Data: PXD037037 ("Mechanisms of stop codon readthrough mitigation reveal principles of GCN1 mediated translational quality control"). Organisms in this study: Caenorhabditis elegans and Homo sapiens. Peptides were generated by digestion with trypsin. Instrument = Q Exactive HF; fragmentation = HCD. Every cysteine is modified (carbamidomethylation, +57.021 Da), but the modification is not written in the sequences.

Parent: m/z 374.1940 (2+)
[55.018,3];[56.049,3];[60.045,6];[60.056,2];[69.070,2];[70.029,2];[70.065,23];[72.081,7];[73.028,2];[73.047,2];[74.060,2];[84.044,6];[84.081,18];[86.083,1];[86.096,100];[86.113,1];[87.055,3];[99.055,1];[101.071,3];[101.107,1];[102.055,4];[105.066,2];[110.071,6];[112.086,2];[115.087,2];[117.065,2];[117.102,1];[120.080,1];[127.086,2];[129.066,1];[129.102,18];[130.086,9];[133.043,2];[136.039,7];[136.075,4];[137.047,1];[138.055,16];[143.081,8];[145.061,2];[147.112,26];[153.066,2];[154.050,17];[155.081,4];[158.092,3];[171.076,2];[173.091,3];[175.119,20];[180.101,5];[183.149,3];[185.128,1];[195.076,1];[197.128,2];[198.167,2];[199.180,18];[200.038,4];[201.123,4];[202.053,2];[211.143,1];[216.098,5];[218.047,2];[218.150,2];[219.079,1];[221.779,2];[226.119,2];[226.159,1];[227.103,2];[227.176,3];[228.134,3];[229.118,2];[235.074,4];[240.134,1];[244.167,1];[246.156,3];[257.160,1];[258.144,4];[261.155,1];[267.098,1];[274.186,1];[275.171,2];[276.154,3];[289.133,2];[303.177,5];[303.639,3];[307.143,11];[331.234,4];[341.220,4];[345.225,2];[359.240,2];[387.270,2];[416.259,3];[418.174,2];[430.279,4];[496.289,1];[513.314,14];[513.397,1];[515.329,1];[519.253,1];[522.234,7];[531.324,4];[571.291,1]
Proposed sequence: SM[Oxidation]PLGAR
Assignment confidence: secure, 99%
Modified residues: oxidation on M2 | Mass error: -1.4 ppm | Backbone bonds with an ion: 5 of 6 | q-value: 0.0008 | Measured neutral mass: 746.373 Da | Stretches of unproven order: S1-M2
Matched peaks:
60.045	a1
70.065	immonium P
86.096	immonium L/I
112.086	immonium R-17
158.092	y1-17
171.076	b2-64
175.119	y1
235.074	b2
246.156	y2
257.160	y5^2
303.177	y3
416.259	y4
496.289	y5-17
513.314	y5